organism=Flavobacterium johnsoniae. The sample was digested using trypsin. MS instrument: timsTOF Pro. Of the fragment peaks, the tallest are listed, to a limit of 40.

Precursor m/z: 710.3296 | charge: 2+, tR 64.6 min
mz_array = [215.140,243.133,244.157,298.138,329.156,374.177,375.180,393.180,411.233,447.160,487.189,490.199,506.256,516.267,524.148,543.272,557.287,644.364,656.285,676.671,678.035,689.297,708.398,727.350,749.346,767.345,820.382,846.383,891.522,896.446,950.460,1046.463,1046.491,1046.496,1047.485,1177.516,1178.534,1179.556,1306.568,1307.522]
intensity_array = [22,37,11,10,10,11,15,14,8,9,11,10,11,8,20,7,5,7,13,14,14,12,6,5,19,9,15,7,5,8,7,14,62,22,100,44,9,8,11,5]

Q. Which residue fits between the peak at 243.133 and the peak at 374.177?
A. For a gap of 131.044, the match is methionine (M), with residue mass 131.040.

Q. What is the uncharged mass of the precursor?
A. 1418.645 Da, obtained as 2 × (m/z − 1.00728).

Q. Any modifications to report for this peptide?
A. None to report.

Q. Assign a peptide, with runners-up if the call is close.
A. IEMPEALENMDK, 99%

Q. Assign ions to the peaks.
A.
a2 215.140
b2 243.133
int. PEA 298.138
b3 374.177
y6++ 375.180
y3 393.180
int. EMPE 487.189
y4-NH3 490.199
y6 749.346
y7 820.382
y9 1046.491
y10 1177.516
y11 1306.568

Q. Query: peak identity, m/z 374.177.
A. m/z 374.177 corresponds to b3, i.e. the first 3 residues (IEM), charge 1+.

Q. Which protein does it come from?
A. Pyruvate kinase (BKM63_06705, A0A1J7BV36), residues 223 to 234 (shared; other genes: 1).